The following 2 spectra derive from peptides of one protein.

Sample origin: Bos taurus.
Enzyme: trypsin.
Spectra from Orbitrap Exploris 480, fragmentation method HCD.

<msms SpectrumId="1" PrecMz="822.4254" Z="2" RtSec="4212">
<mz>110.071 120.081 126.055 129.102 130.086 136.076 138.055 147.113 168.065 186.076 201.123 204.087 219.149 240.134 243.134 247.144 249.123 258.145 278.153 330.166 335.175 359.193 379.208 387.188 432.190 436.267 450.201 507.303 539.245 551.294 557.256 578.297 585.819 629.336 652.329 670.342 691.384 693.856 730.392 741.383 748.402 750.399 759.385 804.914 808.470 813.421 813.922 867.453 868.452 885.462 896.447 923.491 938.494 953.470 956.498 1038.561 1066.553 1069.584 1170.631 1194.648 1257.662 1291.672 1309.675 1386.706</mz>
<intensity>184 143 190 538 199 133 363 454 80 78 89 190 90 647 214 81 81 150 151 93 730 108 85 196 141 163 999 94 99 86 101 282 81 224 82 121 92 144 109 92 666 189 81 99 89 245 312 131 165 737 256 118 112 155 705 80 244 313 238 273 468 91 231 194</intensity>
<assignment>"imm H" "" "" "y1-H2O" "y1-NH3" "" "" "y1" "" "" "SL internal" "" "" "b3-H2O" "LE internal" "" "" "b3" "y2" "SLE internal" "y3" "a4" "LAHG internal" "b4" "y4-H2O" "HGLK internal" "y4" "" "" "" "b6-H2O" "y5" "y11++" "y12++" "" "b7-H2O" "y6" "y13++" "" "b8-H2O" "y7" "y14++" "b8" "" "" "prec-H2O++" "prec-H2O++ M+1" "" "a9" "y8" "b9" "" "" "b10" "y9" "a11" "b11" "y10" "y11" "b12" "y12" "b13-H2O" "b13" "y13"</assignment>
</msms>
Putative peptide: GSLESTLAHGLKN[+0.9840]GMK, 0.99

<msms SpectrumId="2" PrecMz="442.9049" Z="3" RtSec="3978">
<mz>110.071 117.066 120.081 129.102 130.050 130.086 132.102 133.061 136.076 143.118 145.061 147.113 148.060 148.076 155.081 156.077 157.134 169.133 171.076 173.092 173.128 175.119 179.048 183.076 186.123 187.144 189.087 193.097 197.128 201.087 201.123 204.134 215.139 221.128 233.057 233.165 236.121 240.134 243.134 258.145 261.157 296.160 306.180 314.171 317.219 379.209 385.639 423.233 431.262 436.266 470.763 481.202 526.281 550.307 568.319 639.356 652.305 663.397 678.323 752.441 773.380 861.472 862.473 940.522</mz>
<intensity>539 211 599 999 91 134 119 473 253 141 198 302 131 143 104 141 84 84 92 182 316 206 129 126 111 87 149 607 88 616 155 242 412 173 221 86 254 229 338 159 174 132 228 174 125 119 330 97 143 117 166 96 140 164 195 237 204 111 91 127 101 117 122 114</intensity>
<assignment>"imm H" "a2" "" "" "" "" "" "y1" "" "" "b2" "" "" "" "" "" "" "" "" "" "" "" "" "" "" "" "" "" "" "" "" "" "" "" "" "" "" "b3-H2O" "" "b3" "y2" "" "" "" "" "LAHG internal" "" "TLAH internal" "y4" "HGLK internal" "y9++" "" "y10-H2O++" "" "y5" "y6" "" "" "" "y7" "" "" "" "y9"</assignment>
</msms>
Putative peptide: GSLESTLAHGLKN, 0.99

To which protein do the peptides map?
Peripherin-2 (PRPH2, P17810).

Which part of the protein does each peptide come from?
GSLESTLAHGLKN (124-136), GSLESTLAHGLKNGMK (124-139).

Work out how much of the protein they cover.
5% (16 of 346 residues).